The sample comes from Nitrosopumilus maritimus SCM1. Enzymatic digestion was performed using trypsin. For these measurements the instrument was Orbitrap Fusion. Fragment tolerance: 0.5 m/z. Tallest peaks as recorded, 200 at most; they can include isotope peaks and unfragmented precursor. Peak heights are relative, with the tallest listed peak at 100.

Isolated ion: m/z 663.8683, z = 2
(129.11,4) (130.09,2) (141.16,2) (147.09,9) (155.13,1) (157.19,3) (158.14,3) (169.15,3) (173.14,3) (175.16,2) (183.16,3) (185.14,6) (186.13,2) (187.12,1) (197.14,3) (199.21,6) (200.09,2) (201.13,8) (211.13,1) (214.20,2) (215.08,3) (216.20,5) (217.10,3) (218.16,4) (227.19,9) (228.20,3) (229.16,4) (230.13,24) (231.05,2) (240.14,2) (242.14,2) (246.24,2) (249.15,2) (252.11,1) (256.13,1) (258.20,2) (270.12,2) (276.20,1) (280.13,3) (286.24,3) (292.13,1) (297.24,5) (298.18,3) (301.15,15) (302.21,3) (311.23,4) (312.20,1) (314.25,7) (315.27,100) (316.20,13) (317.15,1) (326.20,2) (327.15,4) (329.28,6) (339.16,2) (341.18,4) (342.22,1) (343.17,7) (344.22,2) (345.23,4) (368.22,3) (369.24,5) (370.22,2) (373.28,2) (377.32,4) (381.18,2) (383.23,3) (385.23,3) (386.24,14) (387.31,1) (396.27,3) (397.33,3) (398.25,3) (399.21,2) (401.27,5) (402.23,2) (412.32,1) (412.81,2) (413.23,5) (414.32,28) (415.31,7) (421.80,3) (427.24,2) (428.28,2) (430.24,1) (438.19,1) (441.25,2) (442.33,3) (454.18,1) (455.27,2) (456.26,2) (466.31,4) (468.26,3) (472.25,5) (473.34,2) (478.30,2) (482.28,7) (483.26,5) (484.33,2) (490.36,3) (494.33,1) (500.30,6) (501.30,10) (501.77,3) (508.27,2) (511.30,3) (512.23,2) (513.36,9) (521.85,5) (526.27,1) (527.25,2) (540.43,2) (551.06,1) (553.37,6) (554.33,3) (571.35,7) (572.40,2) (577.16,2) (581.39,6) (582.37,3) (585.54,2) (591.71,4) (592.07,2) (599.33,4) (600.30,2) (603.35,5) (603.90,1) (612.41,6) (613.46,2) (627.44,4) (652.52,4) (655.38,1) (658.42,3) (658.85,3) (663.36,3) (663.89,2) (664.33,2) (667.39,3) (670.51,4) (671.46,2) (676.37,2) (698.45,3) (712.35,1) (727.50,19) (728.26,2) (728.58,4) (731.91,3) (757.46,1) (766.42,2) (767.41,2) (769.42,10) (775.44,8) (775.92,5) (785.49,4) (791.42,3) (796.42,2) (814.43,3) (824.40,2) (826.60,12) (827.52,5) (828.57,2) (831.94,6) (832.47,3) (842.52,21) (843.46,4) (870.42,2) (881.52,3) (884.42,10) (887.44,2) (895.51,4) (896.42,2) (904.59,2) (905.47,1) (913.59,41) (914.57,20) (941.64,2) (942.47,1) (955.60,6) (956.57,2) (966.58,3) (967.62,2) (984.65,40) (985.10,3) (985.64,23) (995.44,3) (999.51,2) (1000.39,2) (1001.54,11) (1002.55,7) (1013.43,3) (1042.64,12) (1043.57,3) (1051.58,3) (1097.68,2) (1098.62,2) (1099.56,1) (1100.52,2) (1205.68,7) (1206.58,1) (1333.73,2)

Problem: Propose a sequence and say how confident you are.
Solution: GGDIASVDVVVPAK (prob. 0.99)

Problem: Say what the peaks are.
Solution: 129.11 y1-H2O | 147.09 y1 | 201.13 y2-NH3 | 218.16 y2 | 230.13 b3 | 297.24 y3-H2O | 315.27 y3 | 343.17 b4 | 386.24 a5 | 414.32 y4 or b5 | 501.30 b6 | 513.36 y5 | 612.41 y6 | 613.46 y6 M+1 | 727.50 y7 | 796.42 b9-H2O | 814.43 b9 | 826.60 y8 | 827.52 y8 M+1 | 913.59 y9 | 914.57 y9 M+1 | 966.58 y10-H2O | 984.65 y10

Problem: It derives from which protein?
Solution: Large ribosomal subunit protein uL10 (rpl10, A9A578), residues 113 to 126.